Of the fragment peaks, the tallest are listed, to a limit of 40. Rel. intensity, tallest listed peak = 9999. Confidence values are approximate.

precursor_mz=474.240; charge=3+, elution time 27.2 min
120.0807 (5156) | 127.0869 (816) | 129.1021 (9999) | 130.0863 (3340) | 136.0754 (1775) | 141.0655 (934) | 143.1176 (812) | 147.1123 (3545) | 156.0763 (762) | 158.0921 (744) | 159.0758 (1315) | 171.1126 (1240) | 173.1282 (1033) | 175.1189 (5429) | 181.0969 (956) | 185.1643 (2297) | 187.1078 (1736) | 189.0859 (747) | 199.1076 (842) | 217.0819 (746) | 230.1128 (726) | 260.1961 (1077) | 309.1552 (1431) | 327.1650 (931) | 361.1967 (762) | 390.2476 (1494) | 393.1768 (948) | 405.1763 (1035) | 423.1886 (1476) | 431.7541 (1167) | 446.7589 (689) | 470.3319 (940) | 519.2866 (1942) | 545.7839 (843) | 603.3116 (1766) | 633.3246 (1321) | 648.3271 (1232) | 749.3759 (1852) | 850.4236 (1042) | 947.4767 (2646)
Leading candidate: FPTQPTTEESKR
Estimated confidence: 0.99
Mods: none; Theoretical neutral mass: 1419.6994 Da; Backbone bonds with an ion: 7 of 11; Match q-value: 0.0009; Protein: Ubiquitin 3 binding protein But2 C-terminal domain-containing protein (ALT_2739, A0AAN4PFT5); Termini: one end was not made by the enzyme; Order taken from the database: F1-Q4, S10-K11
Peak labels:
120.0807 → imm F
158.0921 → y1-NH3
175.1189 → y1
309.1552 → int(PTQ-H2O)
327.1650 → int(PTQ)
390.2476 → y3
519.2866 → y4
648.3271 → y5
749.3759 → y6
850.4236 → y7
947.4767 → y8

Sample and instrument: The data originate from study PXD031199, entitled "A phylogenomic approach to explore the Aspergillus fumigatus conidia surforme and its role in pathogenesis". Recorded for this sample: material: conidial surface peptides (trypsin shaving); medium: potato dextrose agar. The protease here was trypsin. Data acquired on Q Exactive HF.